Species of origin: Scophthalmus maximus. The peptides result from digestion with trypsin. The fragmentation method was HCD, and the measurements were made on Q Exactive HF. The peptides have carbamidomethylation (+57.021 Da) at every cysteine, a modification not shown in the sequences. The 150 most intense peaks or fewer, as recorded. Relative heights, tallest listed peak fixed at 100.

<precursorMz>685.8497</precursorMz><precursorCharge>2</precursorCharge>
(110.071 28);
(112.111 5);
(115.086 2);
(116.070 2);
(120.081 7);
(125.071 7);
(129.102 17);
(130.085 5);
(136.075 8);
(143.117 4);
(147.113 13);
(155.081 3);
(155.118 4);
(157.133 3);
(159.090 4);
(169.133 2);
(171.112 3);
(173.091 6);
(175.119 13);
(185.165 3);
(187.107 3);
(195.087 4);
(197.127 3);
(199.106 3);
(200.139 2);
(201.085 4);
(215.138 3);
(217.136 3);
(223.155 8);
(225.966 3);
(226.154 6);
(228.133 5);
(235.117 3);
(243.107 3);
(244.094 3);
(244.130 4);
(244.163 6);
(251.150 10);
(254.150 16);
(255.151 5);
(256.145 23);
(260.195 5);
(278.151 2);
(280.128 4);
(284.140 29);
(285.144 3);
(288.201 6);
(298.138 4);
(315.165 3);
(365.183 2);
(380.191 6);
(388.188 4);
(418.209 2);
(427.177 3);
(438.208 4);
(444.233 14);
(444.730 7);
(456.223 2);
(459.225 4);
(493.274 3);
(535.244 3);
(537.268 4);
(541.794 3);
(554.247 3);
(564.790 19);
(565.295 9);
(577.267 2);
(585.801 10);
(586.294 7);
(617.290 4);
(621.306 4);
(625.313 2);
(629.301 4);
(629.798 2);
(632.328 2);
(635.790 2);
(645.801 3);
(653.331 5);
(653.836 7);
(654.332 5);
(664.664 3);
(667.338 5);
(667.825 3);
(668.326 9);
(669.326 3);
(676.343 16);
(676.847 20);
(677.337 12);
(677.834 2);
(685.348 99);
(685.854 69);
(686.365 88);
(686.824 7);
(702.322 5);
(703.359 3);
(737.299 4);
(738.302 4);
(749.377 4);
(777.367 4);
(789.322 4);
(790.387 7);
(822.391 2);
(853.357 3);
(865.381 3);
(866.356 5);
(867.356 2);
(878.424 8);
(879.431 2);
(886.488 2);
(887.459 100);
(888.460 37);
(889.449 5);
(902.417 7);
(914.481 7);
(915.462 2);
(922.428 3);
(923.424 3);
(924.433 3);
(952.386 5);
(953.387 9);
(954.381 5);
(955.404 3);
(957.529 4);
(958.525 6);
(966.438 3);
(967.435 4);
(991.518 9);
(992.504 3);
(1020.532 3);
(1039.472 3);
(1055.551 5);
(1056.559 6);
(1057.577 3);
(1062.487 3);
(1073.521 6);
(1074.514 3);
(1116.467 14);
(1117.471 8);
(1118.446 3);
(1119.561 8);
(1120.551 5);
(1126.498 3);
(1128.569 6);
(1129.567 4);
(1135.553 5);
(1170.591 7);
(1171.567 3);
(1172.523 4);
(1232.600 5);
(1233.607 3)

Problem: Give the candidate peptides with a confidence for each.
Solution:
#1 IEHLEAELASMK 99%

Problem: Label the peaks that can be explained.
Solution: 147.113 (y1), 278.151 (y2), 365.183 (y3), 749.377 (y7), 878.424 (y8), 991.518 (y9), 1128.569 (y10), 564.790 (y10 2+), 629.301 (y11 2+), 380.191 (b3), 493.274 (b4), 822.391 (b7), 129.102 (y1-H2O), 130.085 (y1-NH3), 418.209 (y4-H2O), 215.138 (a2), 676.847 (parent-H2O 2+), 677.337 (parent-NH3 2+), 685.854 (parent 2+), 110.071 (imm(H)), 565.295 (y10 2+ M+1), 629.798 (y11 2+ M+1), 677.834 (parent-NH3 2+ M+1), 879.431 (y8 M+1), 1129.567 (y10 M+1)

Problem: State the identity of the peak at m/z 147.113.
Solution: m/z 147.113 is y1: the last residue (K), charge 1+.

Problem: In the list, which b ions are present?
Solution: b3, b4 and b7.

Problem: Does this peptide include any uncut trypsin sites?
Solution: None were missed.

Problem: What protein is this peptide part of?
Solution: Putative nucleoprotein TPR-like (SMAX5B_000803, A0A2U9BKY9), residues 828 to 839; the same sequence is also encoded elsewhere (other genes: 5).